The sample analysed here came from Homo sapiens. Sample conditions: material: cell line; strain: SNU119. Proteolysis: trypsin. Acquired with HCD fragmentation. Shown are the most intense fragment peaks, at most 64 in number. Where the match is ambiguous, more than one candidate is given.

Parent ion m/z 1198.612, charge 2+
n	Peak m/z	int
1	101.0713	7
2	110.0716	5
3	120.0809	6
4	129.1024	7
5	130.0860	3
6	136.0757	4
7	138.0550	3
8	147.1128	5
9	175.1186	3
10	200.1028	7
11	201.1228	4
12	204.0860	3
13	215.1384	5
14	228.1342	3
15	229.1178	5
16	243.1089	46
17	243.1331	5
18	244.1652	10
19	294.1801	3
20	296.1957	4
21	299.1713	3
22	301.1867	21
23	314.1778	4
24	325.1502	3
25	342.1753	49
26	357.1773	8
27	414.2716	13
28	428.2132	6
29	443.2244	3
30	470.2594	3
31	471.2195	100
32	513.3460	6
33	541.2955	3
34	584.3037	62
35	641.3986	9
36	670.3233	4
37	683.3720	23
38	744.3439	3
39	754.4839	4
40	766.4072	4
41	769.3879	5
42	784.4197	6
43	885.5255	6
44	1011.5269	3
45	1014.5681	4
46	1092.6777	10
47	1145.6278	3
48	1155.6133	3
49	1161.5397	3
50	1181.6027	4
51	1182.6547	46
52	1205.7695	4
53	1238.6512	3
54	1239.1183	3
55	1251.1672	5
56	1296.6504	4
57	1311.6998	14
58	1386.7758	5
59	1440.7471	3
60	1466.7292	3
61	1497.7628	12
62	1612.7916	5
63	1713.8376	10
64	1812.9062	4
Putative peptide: [+43.0058]-AQVEIVTDGEEPAEMIQVLGPK
Posterior probability: 99%
PTMs: carbamylation on the N-terminus | Molecular formula: C103H170N26O37S | Backbone bonds with an ion: 18 of 21 | Species: Homo sapiens
Matched peaks: 147.11 y1, 244.17 y2, 301.19 y3, 414.27 y4, 641.40 y6, 754.48 y7, 885.53 y8, 1014.57 y9, 1182.65 y11, 1311.70 y12, 1440.75 y13, 1497.76 y14, 1612.79 y15, 1713.84 y16, 1812.91 y17, 243.11 b2, 342.18 b3, 471.22 b4, 584.30 b5, 683.37 b6, 784.42 b7, 129.10 y1-H2O, 130.09 y1-NH3, 325.15 b3-NH3, 766.41 b7-H2O, 443.22 a4, 201.12 int. VT, 215.14 int. EI-CO, 228.13 int. QV, 229.12 int. VE, 243.13 int. EI, 357.18 int. QVE, 470.26 int. QVEI, 670.32 int. PAEMIQ, 101.07 imm. Q